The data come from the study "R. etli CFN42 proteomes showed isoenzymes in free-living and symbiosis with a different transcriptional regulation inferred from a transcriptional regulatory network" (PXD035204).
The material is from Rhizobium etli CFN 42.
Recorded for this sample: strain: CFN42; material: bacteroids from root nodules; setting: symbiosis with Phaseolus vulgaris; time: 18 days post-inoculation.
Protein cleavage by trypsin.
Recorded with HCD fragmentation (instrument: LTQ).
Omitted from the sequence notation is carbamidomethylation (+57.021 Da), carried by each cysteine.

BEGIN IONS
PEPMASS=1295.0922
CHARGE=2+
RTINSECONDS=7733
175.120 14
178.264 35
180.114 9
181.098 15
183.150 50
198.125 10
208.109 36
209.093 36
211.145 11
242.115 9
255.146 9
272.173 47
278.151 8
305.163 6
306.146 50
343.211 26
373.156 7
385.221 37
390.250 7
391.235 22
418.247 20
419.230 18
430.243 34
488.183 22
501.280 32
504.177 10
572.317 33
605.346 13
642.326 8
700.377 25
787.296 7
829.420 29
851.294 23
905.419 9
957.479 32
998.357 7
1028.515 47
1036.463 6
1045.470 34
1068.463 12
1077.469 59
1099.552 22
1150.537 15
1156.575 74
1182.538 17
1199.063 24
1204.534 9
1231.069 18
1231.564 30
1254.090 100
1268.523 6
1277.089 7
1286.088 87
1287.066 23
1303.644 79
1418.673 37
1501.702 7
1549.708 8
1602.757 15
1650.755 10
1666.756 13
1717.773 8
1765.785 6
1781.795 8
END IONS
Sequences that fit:
#1 QPPLPSGM[Oxidation]DTMDFGAAQEQAASAPR, 0.55
#2 QPPLPSGMDTM[Oxidation]DFGAAQEQAASAPR, 0.45
Source protein: Monophenol monooxygenase protein (RHE_PD00076, Q8KIL0)
Position in protein: 476-500
Observed mass: 2588.170 Da
Assigned peaks (best match):
y1	175.120
y2	272.173
y3	343.211
y4	430.243
y5	501.280
y6	572.317
y7	700.377
y8	829.420
y9	957.479
y10	1028.515
y11	1099.552
y12	1156.575
y13	1303.644
y14	1418.673
y15	1549.708
y16	1650.755
y17	1765.785
y21++	1077.469
y23++	1182.538
y24++	1231.069
y2-NH3	255.146
y21-CH4SO++	1045.470
y21-H2O++	1068.463
y23-CH4SO++	1150.537
y24-CH4SO++	1199.063
b2-H2O	208.109
b2-NH3	209.093
b3-H2O	305.163
b3-NH3	306.146
b4-H2O	418.247
b4-NH3	419.230
b12-H2O	1268.523
a2	198.125
precursor-H2O++	1286.088
PL-CO internal	183.150
PL internal	211.145
PSG internal	242.115
PSGM[Oxidation]D internal	504.177
y24++ isotope	1231.564